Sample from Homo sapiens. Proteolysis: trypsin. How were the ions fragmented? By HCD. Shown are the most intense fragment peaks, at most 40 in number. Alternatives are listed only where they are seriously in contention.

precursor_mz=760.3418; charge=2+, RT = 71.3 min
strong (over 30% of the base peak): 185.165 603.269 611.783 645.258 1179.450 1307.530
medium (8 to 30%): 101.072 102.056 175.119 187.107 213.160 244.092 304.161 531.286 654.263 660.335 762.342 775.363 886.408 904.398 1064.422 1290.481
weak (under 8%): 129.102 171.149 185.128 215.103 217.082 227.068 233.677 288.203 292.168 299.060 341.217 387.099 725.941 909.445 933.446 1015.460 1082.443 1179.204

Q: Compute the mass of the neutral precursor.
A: It comes to 1518.669 Da, via (m/z − 1.00728) × 2.

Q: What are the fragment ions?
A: y1 (175.119); y2 (304.161); y4 (531.286); y5 (660.335); y6 (775.363); y7 (904.398); y8 (1064.422); y9 (1179.450); y10 (1307.530); y10(2+) (654.263); b2 (213.160); b3 (341.217); y7-H2O (886.408); y10-NH3 (1290.481); y10-H2O(2+) (645.258); a2 (185.165); internal-QD (244.092); Imm-Q (101.072); Imm-E (102.056)

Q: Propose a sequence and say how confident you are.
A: VIQDC[Carbamidomethyl]EDENIQ[Deamidated]R (0.95)